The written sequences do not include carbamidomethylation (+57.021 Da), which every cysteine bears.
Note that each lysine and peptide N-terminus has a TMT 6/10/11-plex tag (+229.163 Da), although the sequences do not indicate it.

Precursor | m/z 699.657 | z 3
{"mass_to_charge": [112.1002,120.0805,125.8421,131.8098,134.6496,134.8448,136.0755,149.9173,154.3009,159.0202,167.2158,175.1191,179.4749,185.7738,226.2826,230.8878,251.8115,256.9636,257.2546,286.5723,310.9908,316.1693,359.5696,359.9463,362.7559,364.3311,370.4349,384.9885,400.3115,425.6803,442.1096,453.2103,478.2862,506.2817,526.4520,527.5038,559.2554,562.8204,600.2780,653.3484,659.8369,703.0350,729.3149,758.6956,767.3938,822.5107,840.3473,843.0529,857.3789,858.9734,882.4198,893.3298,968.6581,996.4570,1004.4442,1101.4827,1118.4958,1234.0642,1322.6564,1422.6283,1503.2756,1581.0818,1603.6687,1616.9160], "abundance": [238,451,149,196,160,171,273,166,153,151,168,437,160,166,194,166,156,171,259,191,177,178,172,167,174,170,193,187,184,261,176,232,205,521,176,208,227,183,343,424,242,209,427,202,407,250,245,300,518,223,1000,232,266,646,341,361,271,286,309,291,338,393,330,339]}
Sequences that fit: {"EFFGGDNPFQEFYDR": "99%"}
Modified residues: only the fixed ones
Chemical formula: C95[13C]4H130N21[15N]O29
Calculated mass: 2095.9479 Da
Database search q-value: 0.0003
Organism: Mytilus galloprovincialis
Assignments:
Imm-F	120.0805
Imm-Y	136.0755
y1	175.1191
y3	453.2103
a2	478.2862
b2	506.2817
y4	600.2780
b3	653.3484
y5	729.3149
b5	767.3938
y6-17	840.3473
y6	857.3789
b6	882.4198
b7	996.4570
y7	1004.4442

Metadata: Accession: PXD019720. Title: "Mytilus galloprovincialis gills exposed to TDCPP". The sample material stems from Mytilus galloprovincialis. Recorded for this sample: run type: fraction series; material: gills; mixed conditions: control, solvent control (acetone) and TDCPP 10 µg/L at 7 and 28 days; extract: high pH reversed-phase peptide fraction; fraction: fraction 4. For digestion, trypsin was used. MS used: LTQ Orbitrap Elite.